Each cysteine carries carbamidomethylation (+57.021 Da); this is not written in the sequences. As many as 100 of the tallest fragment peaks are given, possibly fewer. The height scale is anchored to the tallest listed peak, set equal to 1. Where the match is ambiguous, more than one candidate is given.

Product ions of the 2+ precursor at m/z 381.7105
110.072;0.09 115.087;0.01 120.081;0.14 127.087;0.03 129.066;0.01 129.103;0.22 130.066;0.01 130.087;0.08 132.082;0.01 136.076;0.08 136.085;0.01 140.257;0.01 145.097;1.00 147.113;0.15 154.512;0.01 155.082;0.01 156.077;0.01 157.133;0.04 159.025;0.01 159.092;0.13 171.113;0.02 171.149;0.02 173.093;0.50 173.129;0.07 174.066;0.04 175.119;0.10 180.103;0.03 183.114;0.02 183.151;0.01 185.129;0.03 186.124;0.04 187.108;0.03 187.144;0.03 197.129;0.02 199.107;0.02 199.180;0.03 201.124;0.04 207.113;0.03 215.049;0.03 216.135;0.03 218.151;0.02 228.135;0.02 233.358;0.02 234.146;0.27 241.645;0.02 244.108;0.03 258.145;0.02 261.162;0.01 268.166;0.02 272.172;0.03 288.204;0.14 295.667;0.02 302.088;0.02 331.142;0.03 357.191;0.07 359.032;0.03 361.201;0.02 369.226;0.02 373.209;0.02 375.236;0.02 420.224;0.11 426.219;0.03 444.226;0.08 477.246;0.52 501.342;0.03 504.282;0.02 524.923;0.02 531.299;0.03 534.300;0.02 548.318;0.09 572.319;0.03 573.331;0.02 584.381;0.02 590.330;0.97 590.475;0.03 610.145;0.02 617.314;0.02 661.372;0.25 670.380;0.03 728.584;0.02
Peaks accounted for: 129.103 is y1-H2O+; 130.087 is y1-NH3+; 145.097 is a2+; 147.113 is y1+; 155.082 is b2-H2O+; 157.133 is int(AL-CO); 159.092 is W immonium; 171.113 is int(LG); 173.093 is b2+; 185.129 is int(AL); 216.135 is y2-H2O+; 234.146 is y2+; 244.108 is int(GW); 268.166 is b3-H2O+; 295.667 is y5++; 331.142 is int(GWS); 357.191 is int(LGW); 420.224 is y3+; 444.226 is int(LGWS); 477.246 is y4+; 572.319 is y5-H2O+; 590.330 is y5+; 661.372 is y6+
Candidate: TALGWSK
Confidence in the match: 99%
Modified residues: none | Chemical formula: C35H55N9O10 | Theoretical neutral mass: 761.4072 Da | Precursor mass error: -1.0 ppm | Cleavages seen: 6 of 6 | Measured neutral mass: 761.406 Da

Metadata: Sample organism: Homo sapiens. Method used for fragmentation: HCD.